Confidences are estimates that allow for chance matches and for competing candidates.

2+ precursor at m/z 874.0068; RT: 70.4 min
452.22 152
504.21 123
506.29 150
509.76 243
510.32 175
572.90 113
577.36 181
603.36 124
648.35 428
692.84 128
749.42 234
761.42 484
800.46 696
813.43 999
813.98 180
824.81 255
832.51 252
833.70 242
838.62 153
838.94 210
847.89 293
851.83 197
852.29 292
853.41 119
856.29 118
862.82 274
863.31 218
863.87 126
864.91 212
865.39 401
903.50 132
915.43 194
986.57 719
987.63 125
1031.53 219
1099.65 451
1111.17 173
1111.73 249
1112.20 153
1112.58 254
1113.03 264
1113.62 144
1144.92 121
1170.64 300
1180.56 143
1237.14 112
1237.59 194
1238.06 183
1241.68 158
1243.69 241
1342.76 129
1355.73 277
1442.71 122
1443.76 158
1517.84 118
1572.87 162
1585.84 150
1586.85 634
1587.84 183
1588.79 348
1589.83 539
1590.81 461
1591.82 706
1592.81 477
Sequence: [TMTpro]-SNAAIAAQLVVTER (confidence 0.99)
PTMs: a TMTpro tag on the N-terminus; Formula: C69[13C]7H132N20[15N]2O24; Calculated mass: 1745.9960 Da; Intensity explained: 32%; Bond coverage: 13 of 13; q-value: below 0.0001; Measured neutral mass: 1745.999 Da; Order not fixed by the main ion series: none
Fragment assignments: y(9) 986.57 | b(5) 761.42 | y(10) 1099.65 | b(4) 648.35 | p-H2O++ 865.39 | y(11) 1170.64 | y(13) 1355.73 | b(6) 832.51 | b(10) 1243.69 | b(8) 1031.53 | y(8) 915.43 | b(3) 577.36 | b(13) 1572.87 | b(12) 1443.76 | y(12) 1241.68 | b(2) 506.29 | b(7) 903.50 | b(11) 1342.76 | y(9) M+1 987.63 | y(5) 603.36 | y(4) 504.21

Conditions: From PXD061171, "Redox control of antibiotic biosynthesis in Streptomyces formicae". The sample comes from Streptomyces formicae. The sample: material: whole-cell biomass; medium: SFM agar; time: 5 days growth. Protease used: trypsin. Precursors were fragmented using CID; instrument: Orbitrap Eclipse. MS2 resolution: low (0.5 m/z tolerance).